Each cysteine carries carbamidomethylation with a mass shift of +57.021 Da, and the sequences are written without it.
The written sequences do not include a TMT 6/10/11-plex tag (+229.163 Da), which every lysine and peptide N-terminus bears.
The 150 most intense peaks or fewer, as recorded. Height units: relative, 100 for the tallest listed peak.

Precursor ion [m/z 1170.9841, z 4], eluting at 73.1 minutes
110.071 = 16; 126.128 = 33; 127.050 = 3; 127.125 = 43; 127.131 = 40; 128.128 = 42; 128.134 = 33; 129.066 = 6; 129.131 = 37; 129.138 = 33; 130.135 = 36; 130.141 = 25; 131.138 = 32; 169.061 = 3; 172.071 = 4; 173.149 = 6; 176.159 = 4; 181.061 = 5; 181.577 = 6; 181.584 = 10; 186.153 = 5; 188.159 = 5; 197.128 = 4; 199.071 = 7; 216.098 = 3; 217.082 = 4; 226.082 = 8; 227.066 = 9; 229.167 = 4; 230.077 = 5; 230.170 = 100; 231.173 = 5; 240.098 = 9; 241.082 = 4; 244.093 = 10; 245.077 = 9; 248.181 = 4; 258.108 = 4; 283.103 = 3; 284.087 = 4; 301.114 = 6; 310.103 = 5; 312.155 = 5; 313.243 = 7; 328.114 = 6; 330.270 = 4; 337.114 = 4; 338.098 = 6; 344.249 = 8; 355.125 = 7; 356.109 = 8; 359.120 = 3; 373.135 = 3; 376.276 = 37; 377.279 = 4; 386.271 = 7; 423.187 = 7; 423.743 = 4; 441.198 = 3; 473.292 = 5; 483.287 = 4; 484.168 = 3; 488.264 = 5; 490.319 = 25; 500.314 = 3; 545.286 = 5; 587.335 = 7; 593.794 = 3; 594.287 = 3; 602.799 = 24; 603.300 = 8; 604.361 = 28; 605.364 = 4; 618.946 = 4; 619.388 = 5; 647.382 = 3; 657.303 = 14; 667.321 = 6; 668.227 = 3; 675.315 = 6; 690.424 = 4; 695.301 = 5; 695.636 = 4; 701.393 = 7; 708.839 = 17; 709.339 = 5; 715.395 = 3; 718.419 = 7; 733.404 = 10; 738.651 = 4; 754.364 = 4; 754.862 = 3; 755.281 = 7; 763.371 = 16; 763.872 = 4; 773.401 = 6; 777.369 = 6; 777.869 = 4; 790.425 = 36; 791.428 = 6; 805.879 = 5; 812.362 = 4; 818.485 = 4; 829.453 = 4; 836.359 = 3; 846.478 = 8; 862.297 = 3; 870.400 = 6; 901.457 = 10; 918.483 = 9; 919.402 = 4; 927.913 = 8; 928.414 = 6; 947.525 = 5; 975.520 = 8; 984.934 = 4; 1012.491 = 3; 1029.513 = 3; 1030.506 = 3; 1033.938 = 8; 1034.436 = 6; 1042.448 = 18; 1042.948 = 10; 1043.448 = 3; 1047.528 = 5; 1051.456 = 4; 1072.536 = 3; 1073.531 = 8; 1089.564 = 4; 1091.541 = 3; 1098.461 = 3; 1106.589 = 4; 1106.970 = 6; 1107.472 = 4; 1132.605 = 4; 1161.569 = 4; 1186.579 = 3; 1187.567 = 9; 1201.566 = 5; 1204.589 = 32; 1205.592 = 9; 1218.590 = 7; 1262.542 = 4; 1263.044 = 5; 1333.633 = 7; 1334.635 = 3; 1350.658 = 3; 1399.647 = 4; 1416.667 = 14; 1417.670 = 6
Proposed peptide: RNFAQENDET(ph)HGEDNDELT(ph)DEEQDELGNEQGENNK
How sure: very high, 99%
PTMs: phosphorylation on T10 and phosphorylation on T19
Theoretical neutral mass: 4679.9088 Da
Error: -0.3 ppm
Explained intensity: 79%
Protein: Rab GTPase activator, putative (PF3D7_1467900, Q8IKF8)
Species: Plasmodium falciparum
Precursor neutral mass: 4679.907 Da
Order not fixed by the main ion series: T10-L26
Fragment ions: 376.276 -> y1, 490.319 -> y2, 604.361 -> y3, 733.404 -> y4, 790.425 -> y5, 918.483 -> y6, 1047.528 -> y7, 1161.569 -> y8, 1218.590 -> y9, 386.271 -> b1, 500.314 -> b2, 647.382 -> b3, 718.419 -> b4, 846.478 -> b5, 423.743 -> b5^2+, 975.520 -> b6, 488.264 -> b6^2+, 1089.564 -> b7, 545.286 -> b7^2+, 1204.589 -> b8, 602.799 -> b8^2+, 1333.633 -> b9, 667.321 -> b9^2+, 473.292 -> y2-NH3, 587.335 -> y3-NH3, 715.395 -> y4-H2O, 773.401 -> y5-NH3, 901.457 -> y6-NH3, 1029.513 -> y7-H2O, 1201.566 -> y9-NH3, 483.287 -> b2-NH3, 701.393 -> b4-NH3, 829.453 -> b5-NH3, 1072.536 -> b7-NH3, 1186.579 -> b8-H2O, 1187.567 -> b8-NH3, 593.794 -> b8-H2O^2+, 594.287 -> b8-NH3^2+, 1416.667 -> b10-H3PO4, 708.839 -> b10-H3PO4^2+, 777.369 -> b11-H3PO4^2+, 805.879 -> b12-H3PO4^2+, 870.400 -> b13-H3PO4^2+, 927.913 -> b14-H3PO4^2+, 984.934 -> b15-H3PO4^2+, 1042.448 -> b16-H3PO4^2+, 1106.970 -> b17-H3PO4^2+, 619.388 -> a3, 690.424 -> a4, 818.485 -> a5, 947.525 -> a6, 172.071 -> int(GN), 216.098 -> int(EN-CO), 217.082 -> int(DE-CO), 226.082 -> int(EN-H2O), 227.066 -> int(DE-H2O), 230.077 -> int(ND), 240.098 -> int(QE-H2O), 244.093 -> int(EN), 245.077 -> int(DE), 258.108 -> int(QE), 283.103 -> int(GNE-H2O), 301.114 -> int(GNE), 355.125 -> int(EQD-H2O), 359.120 -> int(END), 373.135 -> int(EQD), 110.071 -> imm(H), 230.170 -> tag ion, 126.128 -> reporter ion, 127.125 -> reporter ion, 127.131 -> reporter ion, 128.128 -> reporter ion, 128.134 -> reporter ion, 129.131 -> reporter ion, 129.138 -> reporter ion, 130.135 -> reporter ion, 130.141 -> reporter ion, 131.138 -> reporter ion, 231.173 -> tag ion iso1, 377.279 -> y1 iso1, 603.300 -> b8^2+ iso1, 605.364 -> y3 iso1, 709.339 -> b10-H3PO4^2+ iso1, 777.869 -> b11-H3PO4^2+ iso1, 791.428 -> y5 iso1, 928.414 -> b14-H3PO4^2+ iso1, 1042.948 -> b16-H3PO4^2+ iso1, 1043.448 -> b16-H3PO4^2+ iso2, 1107.472 -> b17-H3PO4^2+ iso1, 1205.592 -> b8 iso1, 1334.635 -> b9 iso1, 1417.670 -> b10-H3PO4 iso1

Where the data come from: Organism of origin: Plasmodium falciparum 3D7. The sample: strain: 3D7 DiCre PP7-HA:loxP; material: schizonts (saponin-lysed parasite pellet); medium: RPMI 1640 with Albumax II in human erythrocytes; extract: SMOAC phosphopeptide enrichment, basic reversed-phase fractionation; tmt channels: vehicle (DMSO) vs rapamycin-induced PP7 disruption, 5 each; fraction: fraction 4. Proteolysis: trypsin. MS/MS on Orbitrap Eclipse, fragmentation by HCD.